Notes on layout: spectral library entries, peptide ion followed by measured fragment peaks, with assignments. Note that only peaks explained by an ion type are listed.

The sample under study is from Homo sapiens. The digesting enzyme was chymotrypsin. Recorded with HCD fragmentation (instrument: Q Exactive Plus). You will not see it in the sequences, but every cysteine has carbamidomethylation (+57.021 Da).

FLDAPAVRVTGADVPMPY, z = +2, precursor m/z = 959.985
120.081 52 imm F
201.105 36 internal PM-28
229.100 38 internal PM
233.164 42 a2
244.092 11 internal GAD
261.159 24 b2
268.165 11 internal PAV
279.133 1000 y2
376.186 50 b3
410.173 21 y3
447.222 63 b4
507.226 88 y4
544.275 59 b5
657.346 23 b13^2+
1070.593 12 b10
1198.653 12 b12
1205.600 10 y11
1313.683 222 b13
1412.752 184 b14
1472.756 36 y14
1612.854 63 a16
1640.845 142 b16
Est. probability: 0.99

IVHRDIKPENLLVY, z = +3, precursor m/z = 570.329
102.055 150 imm E
110.071 401 imm H
136.075 695 imm Y
182.081 1000 y1
185.164 214 a2
213.160 98 b2
281.149 231 y2
341.144 238 internal PEN
454.229 165 internal PENL
593.319 78 b10-17^2+
601.834 247 b10^2+
621.348 135 b5
658.379 564 b11^2+
714.918 277 b12^2+
734.430 255 b6
764.450 70 b13^2+
862.526 232 b7
Est. probability: 0.99

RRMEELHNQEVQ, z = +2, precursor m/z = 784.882
110.071 22 imm H
147.076 42 y1
243.108 23 internal NQ
246.145 27 y2
313.211 30 b2
357.174 16 y3-18
372.154 43 internal NQE
444.250 34 b3
468.234 13 b7-17^2+
471.221 25 internal NQEV
476.742 23 b7^2+
503.247 20 y4
525.251 31 b8-17^2+
533.763 88 b8^2+
556.266 18 b4-17
573.291 45 b4
589.281 86 b9-17^2+
597.792 76 b9^2+
617.288 14 y5
653.800 211 b10-17^2+
662.313 627 b10^2+
685.312 36 b5-17
702.333 68 b5
703.334 165 b11-17^2+
711.847 282 b11^2+
754.343 65 y6
775.878 99 precursor-18^2+
776.368 1000 precursor-17^2+
798.394 39 b6-17
815.421 23 b6
867.428 42 y7
935.457 47 b7-17
952.471 30 b7
996.474 30 y8
1256.543 18 y10
1412.648 13 y11
Est. probability: 0.99